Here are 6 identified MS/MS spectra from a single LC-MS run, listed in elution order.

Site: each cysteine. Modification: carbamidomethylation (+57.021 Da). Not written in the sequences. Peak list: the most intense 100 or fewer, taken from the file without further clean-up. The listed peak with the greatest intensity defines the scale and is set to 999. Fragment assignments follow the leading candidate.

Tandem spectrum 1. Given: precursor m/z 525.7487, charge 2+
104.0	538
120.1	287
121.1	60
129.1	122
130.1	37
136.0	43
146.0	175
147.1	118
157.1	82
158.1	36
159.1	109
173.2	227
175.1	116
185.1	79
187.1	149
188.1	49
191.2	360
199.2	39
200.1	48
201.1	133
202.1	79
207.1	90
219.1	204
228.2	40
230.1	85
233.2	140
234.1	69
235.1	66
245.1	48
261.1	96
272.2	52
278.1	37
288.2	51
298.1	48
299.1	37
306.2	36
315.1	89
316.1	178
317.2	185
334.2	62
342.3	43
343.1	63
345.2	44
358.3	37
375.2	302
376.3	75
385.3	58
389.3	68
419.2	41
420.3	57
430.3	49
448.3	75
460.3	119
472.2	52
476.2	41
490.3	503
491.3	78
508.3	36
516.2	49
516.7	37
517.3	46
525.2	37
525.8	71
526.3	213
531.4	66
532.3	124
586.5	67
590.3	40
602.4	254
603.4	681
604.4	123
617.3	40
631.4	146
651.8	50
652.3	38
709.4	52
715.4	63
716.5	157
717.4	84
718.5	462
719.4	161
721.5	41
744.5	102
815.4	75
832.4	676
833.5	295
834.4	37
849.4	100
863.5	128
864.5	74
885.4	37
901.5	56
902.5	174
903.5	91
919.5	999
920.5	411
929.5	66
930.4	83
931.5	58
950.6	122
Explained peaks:
| m/z | ion |
|---|---|
| 157.1 | y1-18 |
| 175.1 | y1 |
| 191.2 | a2 |
| 201.1 | b2-18 |
| 219.1 | b2 |
| 288.2 | y2 |
| 315.1 | b3-18 |
| 316.1 | b3-17 |
| 358.3 | y3-17 |
| 375.2 | y3 |
| 376.3 | y3 13C |
| 448.3 | b4 |
| 460.3 | y8^2 |
| 472.2 | y4-18 |
| 490.3 | y4 |
| 491.3 | y4 13C |
| 603.4 | y5 |
| 604.4 | y5 13C |
| 718.5 | y6 |
| 719.4 | y6 13C |
| 815.4 | y7-17 |
| 832.4 | y7 |
| 833.5 | y7 13C |
| 901.5 | y8-18 |
| 902.5 | y8-17 |
| 903.5 | y8-17 13C |
| 919.5 | y8 |
| 920.5 | y8 13C |
Shortlist: {"MSNDLDSLR": "secure, 99%"}
Modified residues: none
Elemental formula: C41H71N13O17S
Mass error: +1.6 ppm
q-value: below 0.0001
Source protein: Exonuclease SbcC (Nmar_0714, A9A4C1)
Protein positions: 355-363

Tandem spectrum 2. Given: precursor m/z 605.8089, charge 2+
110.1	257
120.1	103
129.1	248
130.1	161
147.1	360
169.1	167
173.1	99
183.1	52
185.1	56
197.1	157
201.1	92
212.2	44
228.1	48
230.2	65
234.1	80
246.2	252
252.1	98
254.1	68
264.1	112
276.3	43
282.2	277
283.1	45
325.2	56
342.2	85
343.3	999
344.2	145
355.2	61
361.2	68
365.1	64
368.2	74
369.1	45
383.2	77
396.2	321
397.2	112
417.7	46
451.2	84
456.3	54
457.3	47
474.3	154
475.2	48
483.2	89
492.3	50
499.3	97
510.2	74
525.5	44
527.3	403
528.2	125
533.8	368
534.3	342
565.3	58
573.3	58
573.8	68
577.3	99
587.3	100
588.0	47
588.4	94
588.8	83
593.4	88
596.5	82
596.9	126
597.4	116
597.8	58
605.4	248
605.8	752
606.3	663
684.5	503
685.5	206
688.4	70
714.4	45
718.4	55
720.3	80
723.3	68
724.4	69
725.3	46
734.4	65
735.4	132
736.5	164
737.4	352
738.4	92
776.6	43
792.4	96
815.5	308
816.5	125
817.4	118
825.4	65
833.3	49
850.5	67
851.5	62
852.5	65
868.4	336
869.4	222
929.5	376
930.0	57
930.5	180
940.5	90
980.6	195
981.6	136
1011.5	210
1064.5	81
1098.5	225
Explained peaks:
| m/z | ion |
|---|---|
| 110.1 | H immonium |
| 129.1 | y1-18 |
| 147.1 | y1 |
| 228.1 | y2-18 |
| 246.2 | y2 |
| 254.1 | a3 |
| 264.1 | b3-18 |
| 282.2 | b3 |
| 325.2 | y3-18 |
| 343.3 | y3 |
| 368.2 | a4 |
| 396.2 | b4 |
| 397.2 | b4 13C |
| 456.3 | y4-18 |
| 474.3 | y4 |
| 475.2 | y4 13C |
| 499.3 | a5 |
| 510.2 | b5-17 |
| 527.3 | b5 |
| 528.2 | b5 13C |
| 533.8 | y9^2 |
| 577.3 | y10^2 |
| 587.3 | y5 |
| 596.9 | parent-18^2 |
| 684.5 | y6 |
| 685.5 | y6 13C |
| 720.3 | b7-17 |
| 737.4 | b7 |
| 738.4 | b7 13C |
| 815.5 | y7 |
| 816.5 | y7 13C |
| 850.5 | b8-18 |
| 868.4 | b8 |
| 869.4 | b8 13C |
| 929.5 | y8 |
| 1064.5 | b10 |
Shortlist: {"GSHNMPLMPVK": "secure, 99%"}
Modified residues: none
Elemental formula: C52H87N15O14S2
Mass error: +2.8 ppm
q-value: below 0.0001
Source protein: Fructose-1,6-bisphosphate aldolase/phosphatase (fbp, A9A3J9)
Protein positions: 266-276

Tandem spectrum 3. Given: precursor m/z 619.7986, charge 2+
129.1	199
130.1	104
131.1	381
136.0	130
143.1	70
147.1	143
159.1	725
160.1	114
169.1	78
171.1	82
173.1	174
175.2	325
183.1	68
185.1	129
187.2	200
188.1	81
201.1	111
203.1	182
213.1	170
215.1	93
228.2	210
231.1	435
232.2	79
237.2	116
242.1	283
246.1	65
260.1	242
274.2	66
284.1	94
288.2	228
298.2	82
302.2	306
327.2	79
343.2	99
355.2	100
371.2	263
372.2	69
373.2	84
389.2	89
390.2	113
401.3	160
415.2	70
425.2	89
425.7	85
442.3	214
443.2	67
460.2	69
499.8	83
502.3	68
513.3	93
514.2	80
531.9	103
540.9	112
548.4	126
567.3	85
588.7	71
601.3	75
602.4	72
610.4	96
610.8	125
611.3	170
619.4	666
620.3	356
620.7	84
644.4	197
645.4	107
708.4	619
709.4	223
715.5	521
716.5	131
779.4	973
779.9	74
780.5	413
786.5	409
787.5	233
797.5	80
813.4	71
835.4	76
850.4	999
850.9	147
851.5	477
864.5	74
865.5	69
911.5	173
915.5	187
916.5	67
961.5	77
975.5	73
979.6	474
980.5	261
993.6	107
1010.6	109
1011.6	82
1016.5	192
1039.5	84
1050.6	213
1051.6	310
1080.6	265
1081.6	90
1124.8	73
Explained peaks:
| m/z | ion |
|---|---|
| 131.1 | a2 |
| 159.1 | b2 |
| 175.2 | y1 |
| 242.1 | b3-18 |
| 260.1 | b3 |
| 288.2 | y2 |
| 371.2 | b4-18 |
| 389.2 | b4 |
| 390.2 | y6^2 |
| 401.3 | y3 |
| 442.3 | b5-18 |
| 460.2 | b5 |
| 513.3 | b6-18 |
| 540.9 | y9^2 |
| 548.4 | y4 |
| 610.8 | parent-18^2 |
| 708.4 | y5 |
| 709.4 | y5 13C |
| 779.4 | y6 |
| 850.4 | y7 |
| 961.5 | y8-18 |
| 979.6 | y8 |
| 980.5 | y8 13C |
| 1080.6 | y9 |
| 1081.6 | y9 13C |
Shortlist: {"SATEAACM(ox)ILR": "secure, 99%"}
Modified residues: oxidation on M8
Elemental formula: C49H87N15O18S2
Mass error: +2.5 ppm
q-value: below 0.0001
Source protein: Thermosome (Nmar_1577, A9A5Z5)
Protein positions: 510-520

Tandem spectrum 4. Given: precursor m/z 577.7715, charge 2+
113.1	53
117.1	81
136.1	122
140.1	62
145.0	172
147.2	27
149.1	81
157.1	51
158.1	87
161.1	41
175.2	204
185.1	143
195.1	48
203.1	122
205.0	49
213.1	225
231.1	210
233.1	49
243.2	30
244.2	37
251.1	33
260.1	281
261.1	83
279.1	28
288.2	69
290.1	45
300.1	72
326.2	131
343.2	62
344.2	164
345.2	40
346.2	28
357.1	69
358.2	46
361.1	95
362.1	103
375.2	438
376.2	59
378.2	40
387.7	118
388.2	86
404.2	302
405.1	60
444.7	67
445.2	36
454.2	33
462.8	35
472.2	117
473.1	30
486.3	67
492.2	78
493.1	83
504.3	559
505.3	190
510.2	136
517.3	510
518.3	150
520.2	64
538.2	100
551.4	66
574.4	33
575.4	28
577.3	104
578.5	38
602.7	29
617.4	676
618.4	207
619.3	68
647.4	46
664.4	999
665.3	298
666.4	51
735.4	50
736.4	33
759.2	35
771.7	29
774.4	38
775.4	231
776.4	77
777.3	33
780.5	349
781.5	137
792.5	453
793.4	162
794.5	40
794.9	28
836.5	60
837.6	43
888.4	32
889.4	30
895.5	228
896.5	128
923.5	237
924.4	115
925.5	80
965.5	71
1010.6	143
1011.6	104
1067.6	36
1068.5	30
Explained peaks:
| m/z | ion |
|---|---|
| 117.1 | a2 |
| 136.1 | Y immonium |
| 145.0 | b2 |
| 158.1 | y1-17 |
| 175.2 | y1 |
| 260.1 | b3 |
| 288.2 | y2 |
| 357.1 | b4-18 |
| 375.2 | b4 or y3 |
| 486.3 | y4-18 |
| 504.3 | y4 |
| 505.3 | y4 13C |
| 510.2 | a5 |
| 520.2 | b5-18 |
| 538.2 | b5 |
| 617.4 | y5 |
| 618.4 | y5 13C |
| 780.5 | y6 |
| 781.5 | y6 13C |
| 895.5 | y7 |
| 896.5 | y7 13C |
| 1010.6 | y8 |
| 1011.6 | y8 13C |
| 1067.6 | y9 |
| 1068.5 | y9 13C |
Shortlist: {"SGDDYIESLR": "secure, 99%"}
Modified residues: none
Elemental formula: C48H75N13O20
Mass error: +2.9 ppm
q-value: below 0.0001
Source protein: Vinylacetyl-CoA Delta-isomerase (Nmar_0207, A9A1Y2)
Protein positions: 10-19

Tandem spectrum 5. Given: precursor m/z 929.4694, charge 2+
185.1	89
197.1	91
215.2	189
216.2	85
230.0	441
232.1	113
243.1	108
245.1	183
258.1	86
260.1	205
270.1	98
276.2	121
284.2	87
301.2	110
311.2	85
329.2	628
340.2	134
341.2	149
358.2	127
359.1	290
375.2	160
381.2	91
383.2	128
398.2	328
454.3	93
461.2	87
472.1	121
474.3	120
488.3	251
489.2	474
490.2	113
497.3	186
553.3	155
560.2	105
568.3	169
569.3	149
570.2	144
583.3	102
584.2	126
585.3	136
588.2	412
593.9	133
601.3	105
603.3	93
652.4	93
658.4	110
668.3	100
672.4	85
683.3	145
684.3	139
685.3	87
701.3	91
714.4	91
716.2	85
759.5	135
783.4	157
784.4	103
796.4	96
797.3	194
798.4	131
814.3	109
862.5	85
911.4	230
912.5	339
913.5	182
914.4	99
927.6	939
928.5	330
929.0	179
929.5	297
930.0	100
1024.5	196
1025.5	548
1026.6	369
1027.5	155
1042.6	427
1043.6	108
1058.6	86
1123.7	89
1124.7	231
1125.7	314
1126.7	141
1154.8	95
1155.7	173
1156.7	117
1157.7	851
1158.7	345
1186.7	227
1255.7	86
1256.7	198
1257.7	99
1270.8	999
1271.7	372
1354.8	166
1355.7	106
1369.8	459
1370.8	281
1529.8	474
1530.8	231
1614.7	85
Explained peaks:
| m/z | ion |
|---|---|
| 230.0 | b2 |
| 276.2 | y2 |
| 301.2 | a3 |
| 311.2 | b3-18 |
| 329.2 | b3 |
| 358.2 | y3-17 |
| 375.2 | y3 |
| 461.2 | a4 |
| 488.3 | y4 |
| 489.2 | b4 |
| 490.2 | b4 13C |
| 560.2 | a5 |
| 588.2 | b5 |
| 601.3 | y5 |
| 658.4 | y6 |
| 683.3 | b6-18 |
| 701.3 | b6 |
| 759.5 | y7 |
| 1042.6 | y10 |
| 1043.6 | y10 13C |
| 1157.7 | y11 |
| 1158.7 | y11 13C |
| 1270.8 | y12 |
| 1271.7 | y12 13C |
| 1369.8 | y13 |
| 1370.8 | y13 13C |
| 1529.8 | y14 |
| 1530.8 | y14 13C |
Shortlist: {"NDVCVIDDPATGLLVEK": "secure, 99%"}
Modified residues: only the fixed ones
Elemental formula: C79H132N20O29S
Mass error: +2.8 ppm
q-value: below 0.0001
Source protein: Uncharacterized protein (Nmar_1434, A9A3R8)
Protein positions: 44-60

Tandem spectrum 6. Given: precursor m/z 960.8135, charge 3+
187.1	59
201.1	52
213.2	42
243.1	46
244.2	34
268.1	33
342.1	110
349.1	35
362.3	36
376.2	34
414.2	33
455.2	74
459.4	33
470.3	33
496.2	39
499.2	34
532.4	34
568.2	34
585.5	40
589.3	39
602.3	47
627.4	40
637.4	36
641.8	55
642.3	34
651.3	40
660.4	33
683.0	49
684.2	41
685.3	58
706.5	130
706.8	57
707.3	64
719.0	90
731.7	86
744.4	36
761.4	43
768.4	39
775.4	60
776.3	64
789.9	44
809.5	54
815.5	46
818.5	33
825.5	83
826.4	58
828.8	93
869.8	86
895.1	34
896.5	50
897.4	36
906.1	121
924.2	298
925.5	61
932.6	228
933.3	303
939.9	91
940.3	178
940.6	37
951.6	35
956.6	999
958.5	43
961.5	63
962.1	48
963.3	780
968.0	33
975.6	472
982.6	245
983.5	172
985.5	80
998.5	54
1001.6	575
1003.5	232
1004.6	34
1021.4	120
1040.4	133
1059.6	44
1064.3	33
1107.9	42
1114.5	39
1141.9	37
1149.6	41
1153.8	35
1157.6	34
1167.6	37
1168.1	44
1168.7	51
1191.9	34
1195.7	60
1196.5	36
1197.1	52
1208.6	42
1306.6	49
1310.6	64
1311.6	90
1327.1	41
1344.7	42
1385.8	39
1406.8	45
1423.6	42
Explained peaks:
| m/z | ion |
|---|---|
| 243.1 | b2 |
| 349.1 | y3 |
| 362.3 | a3 |
| 496.2 | y4 |
| 706.5 | y6 |
| 939.9 | y16^2 |
| 975.6 | a10 |
| 982.6 | y8 |
| 983.5 | y8 13C |
| 985.5 | b10-18 |
| 1003.5 | b10 |
| 1004.6 | b10 13C |
| 1195.7 | y10 |
| 1196.5 | y10 13C |
| 1344.7 | b13 |
| 1423.6 | y12 |
Shortlist: {"LEFSDSGPGIPEDIIDNVFEPLFTTK": "probable, 90%"}
Modified residues: none
Elemental formula: C132H198N28O44
Mass error: +2.4 ppm
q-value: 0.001
Source protein: Histidine kinase (Nmar_0189, A9A1W4)
Protein positions: 526-551

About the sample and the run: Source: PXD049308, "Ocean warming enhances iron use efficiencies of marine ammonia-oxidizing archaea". The sample analysed here came from Nitrosopumilus maritimus SCM1. Recorded for this sample: strain: SCM1; material: whole cells; medium: trace metal clean medium with 1 mM ammonia. Digestion of the proteins employed trypsin. The measurements were made on Orbitrap Fusion. Expect fragment mass errors of up to 0.5 m/z.